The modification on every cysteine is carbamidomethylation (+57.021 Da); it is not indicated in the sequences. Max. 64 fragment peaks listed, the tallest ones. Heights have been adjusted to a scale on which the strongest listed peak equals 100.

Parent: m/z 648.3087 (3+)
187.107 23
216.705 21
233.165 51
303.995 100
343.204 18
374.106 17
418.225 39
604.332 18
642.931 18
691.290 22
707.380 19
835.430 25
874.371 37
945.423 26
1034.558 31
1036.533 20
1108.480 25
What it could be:
1) PRPGEVAQYAGTFDCFK: 0.90
PTMs: only the fixed ones
Chemical formula: C87H127N23O26S
Calculated monoisotopic mass: 1941.9043 Da
Precursor mass error: -0.0 ppm
Intensity explained: 34%
Cleavages seen: 4 of 16
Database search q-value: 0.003
Observed mass: 1941.904 Da
Stretches of unproven order: P1-A7, G11-K17
Peak labels:
418.225: b8^2
707.380: b7
835.430: b8
874.371: y7
945.423: y8
1108.480: y9

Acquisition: The material is from Danio rerio. Experimental condition: material: photoreceptor outer segments (retina); genotype: bbs1 knockout; time: adult, 5 months; extract: sucrose gradient enriched outer segments. Digest: trypsin. For these measurements the instrument was Q Exactive HF and fragmentation was done by HCD.